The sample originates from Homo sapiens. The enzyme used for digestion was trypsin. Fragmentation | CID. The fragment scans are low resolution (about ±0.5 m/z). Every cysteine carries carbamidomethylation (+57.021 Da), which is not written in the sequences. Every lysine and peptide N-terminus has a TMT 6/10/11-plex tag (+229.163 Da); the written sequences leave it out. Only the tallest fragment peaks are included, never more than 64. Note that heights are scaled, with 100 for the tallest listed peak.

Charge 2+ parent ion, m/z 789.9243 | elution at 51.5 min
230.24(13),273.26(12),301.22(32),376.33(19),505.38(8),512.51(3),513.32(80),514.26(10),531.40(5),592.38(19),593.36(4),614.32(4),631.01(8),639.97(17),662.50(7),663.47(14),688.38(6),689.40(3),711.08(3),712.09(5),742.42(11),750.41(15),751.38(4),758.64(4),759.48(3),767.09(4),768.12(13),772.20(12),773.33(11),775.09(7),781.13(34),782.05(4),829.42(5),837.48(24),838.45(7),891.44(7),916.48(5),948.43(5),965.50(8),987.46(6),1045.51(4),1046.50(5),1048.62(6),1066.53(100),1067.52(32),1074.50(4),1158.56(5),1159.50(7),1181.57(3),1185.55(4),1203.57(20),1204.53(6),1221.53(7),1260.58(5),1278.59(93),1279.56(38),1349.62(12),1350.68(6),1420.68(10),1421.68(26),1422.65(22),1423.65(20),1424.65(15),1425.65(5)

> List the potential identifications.
APDTQSSASEK, probability 0.99

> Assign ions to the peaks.
273.26 -> a1 | 301.22 -> b1 | 376.33 -> y1 | 505.38 -> y2 | 513.32 -> b3 | 514.26 -> b3 isotope | 592.38 -> y3 | 593.36 -> y3 isotope | 614.32 -> b4 | 639.97 -> y10^2 | 663.47 -> y4 | 742.42 -> b5 | 750.41 -> y5 | 751.38 -> y5 isotope | 781.13 -> p-H2O^2 | 829.42 -> b6 | 837.48 -> y6 | 838.45 -> y6 isotope | 916.48 -> b7 | 948.43 -> y7-NH3 | 965.50 -> y7 | 987.46 -> b8 | 1046.50 -> a9 | 1048.62 -> y8-H2O | 1066.53 -> y8 | 1067.52 -> y8 isotope | 1074.50 -> b9 | 1181.57 -> y9 | 1185.55 -> b10-H2O | 1203.57 -> b10 | 1204.53 -> b10 isotope | 1260.58 -> y10-H2O | 1278.59 -> y10 | 1279.56 -> y10 isotope